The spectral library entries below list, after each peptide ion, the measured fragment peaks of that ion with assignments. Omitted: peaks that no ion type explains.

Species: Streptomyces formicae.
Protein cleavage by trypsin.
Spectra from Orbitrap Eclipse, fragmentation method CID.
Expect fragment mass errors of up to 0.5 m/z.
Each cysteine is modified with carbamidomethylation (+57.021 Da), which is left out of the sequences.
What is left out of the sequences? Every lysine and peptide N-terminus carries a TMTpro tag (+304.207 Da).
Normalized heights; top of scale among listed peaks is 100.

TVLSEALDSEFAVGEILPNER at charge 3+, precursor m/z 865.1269
[498.28, 3] = y4-NH3, [515.30, 100] = y4
[516.24, 32] = y4 iso1, [628.37, 48] = y5
[629.34, 18] = y5 iso1, [666.36, 6] = b10-H2O++
[675.37, 3] = b10++, [741.46, 6] = y6
[748.90, 8] = b11++, [784.90, 26] = b12++
[833.93, 29] = b13++, [870.49, 2] = y7
[871.41, 1] = y7 iso1, [905.59, 3] = b6
[906.47, 1] = b6 iso1, [926.97, 11] = b15++
[927.54, 46] = y8, [928.47, 15] = y8 iso1
[983.56, 39] = b16++, [1018.65, 4] = b7
[1019.73, 2] = b7 iso1, [1026.57, 3] = y9
[1040.07, 34] = b17++, [1097.62, 2] = y10
[1133.64, 3] = b8, [1134.69, 2] = b8 iso1
[1349.72, 3] = b10, [1350.72, 2] = b10 iso1
[1567.85, 2] = b12, [1568.95, 2] = b12 iso1
[1666.87, 2] = b13, [1667.90, 2] = b13 iso1
Posterior probability: 99%

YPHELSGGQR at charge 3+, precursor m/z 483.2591
[351.68, 56] = b3++, [360.17, 3] = y3
[416.20, 100] = b4++, [417.23, 18] = y4
[418.05, 2] = y4 iso1, [442.26, 4] = y8++
[468.29, 33] = b1, [469.31, 5] = b1 iso1
[472.73, 35] = b5++, [477.26, 37] = p-H2O+++
[490.78, 4] = y9++, [504.26, 40] = y5
[516.25, 11] = b6++, [565.34, 14] = b2
[617.37, 49] = y6, [702.39, 6] = b3
[703.43, 2] = b3 iso1, [746.38, 41] = y7
[747.35, 15] = y7 iso1
Posterior probability: 99%

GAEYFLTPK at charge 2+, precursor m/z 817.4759
[362.19, 3] = b1, [451.34, 13] = y1
[548.41, 100] = y2, [549.35, 5] = y2 iso1
[562.37, 20] = b3, [563.30, 2] = b3 iso1
[631.42, 4] = y3-H2O, [649.47, 26] = y3
[650.38, 3] = y3 iso1, [725.38, 16] = b4
[726.44, 2] = b4 iso1, [762.58, 15] = y4
[763.60, 3] = y4 iso1, [808.56, 21] = p-H2O++
[844.47, 2] = a5, [872.48, 23] = b5
[873.54, 2] = b5 iso1, [909.63, 13] = y5
[985.54, 37] = b6, [986.61, 7] = b6 iso1
[1068.59, 16] = b7-H2O, [1069.65, 3] = b7-H2O iso1
[1072.62, 15] = y6, [1073.68, 2] = y6 iso1
[1086.61, 80] = b7, [1087.65, 13] = b7 iso1
[1201.68, 6] = y7
Posterior probability: 99%

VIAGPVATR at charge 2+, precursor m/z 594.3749
[330.20, 9] = y3-NH3, [376.25, 45] = a1
[404.27, 84] = b1, [517.44, 45] = b2
[518.36, 7] = b2 iso1, [582.28, 15] = y6-H2O
[585.35, 63] = p-H2O++, [588.43, 17] = b3
[600.46, 9] = y6, [645.46, 19] = b4
[671.38, 37] = y7, [784.53, 100] = y8
[841.59, 36] = b6, [912.66, 16] = b7
[1013.60, 20] = b8
Posterior probability: 99%